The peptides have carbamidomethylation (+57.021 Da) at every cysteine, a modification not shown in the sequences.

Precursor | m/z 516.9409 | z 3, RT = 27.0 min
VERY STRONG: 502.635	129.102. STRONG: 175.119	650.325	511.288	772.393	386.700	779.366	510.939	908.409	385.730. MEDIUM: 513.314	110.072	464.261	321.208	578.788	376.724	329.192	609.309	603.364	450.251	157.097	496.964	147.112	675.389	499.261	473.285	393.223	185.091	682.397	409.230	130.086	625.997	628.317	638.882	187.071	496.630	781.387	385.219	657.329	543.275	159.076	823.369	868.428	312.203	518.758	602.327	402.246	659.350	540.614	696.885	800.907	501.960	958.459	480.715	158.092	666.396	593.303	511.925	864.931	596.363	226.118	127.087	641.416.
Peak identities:
175.119 y(1) +R
393.223 y(3) +FA
464.261 y(4) +A
593.303 y(5) +E
650.325 y(6) +G
779.366 y(7) +E
908.409 y(8) +E
518.758 y(9)^2 +K
385.219 b(3) +REV
513.314 b(4) +K
321.208 b(5)^2 +K
385.730 b(6)^2 +E
450.251 b(7)^2 +E
158.092 y(1)-NH3
312.203 b(5)-H2O^2
376.724 b(6)-H2O^2
510.939 precursor-H2O^3
Peptide: REVKKEEGEAFAR - very high, 99%
Modifications: none
Formula: C66H109N21O22
Calculated mass: 1547.8056 Da
Matched intensity: 32%
Bond coverage: 9 of 12
From protein: Ras-related protein Rab-2A (RAB2A, P61019)
Position in protein: 127-139
Measured neutral mass: 1547.801 Da
Order not fixed by the main ion series: R1-V3, F11-A12

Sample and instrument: This one is from Homo sapiens. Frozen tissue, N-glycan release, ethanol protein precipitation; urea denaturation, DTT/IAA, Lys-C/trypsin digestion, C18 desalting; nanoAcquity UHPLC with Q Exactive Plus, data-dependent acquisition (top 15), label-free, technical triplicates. Experimental condition: material: lung tissue; clinical group: adjacent non-malignant lung tissue; method: nanoLC-MS/MS, Q Exactive Plus, data-dependent, label-free. Cleaved with trypsin. Acquired with HCD fragmentation.